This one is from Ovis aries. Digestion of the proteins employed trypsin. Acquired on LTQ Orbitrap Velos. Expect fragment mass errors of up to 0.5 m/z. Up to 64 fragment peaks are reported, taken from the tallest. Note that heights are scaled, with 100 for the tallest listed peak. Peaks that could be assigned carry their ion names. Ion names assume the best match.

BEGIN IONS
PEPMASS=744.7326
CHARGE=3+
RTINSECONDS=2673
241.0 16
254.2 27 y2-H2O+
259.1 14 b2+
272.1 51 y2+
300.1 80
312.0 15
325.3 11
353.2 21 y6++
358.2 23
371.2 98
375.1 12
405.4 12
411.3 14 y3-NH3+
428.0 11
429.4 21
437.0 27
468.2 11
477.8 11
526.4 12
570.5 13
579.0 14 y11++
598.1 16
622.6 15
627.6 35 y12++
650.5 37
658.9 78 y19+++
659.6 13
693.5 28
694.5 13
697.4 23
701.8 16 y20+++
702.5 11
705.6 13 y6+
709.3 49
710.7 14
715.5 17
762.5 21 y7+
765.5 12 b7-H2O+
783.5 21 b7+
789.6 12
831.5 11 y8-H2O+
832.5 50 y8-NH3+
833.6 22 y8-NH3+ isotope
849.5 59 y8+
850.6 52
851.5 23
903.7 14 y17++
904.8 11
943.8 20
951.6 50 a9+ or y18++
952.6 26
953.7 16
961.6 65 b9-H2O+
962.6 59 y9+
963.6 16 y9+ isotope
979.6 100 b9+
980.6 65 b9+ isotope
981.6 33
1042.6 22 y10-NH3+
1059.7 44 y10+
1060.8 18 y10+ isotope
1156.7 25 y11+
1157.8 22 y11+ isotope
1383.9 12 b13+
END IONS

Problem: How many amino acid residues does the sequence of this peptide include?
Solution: Its length is 21 residues.

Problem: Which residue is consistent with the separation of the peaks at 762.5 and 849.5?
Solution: Peak-to-peak difference 87.0; matches serine (S), residue mass 87.0.

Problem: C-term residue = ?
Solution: The residue is arginine (R).

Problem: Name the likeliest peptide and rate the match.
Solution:
- EEAPSLRPVPPPISGGGYRPR, probability 99%

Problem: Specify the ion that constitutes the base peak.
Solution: The signal at m/z 979.6 corresponds to b9+, namely the first 9 residues (EEAPSLRPV), charge 1+.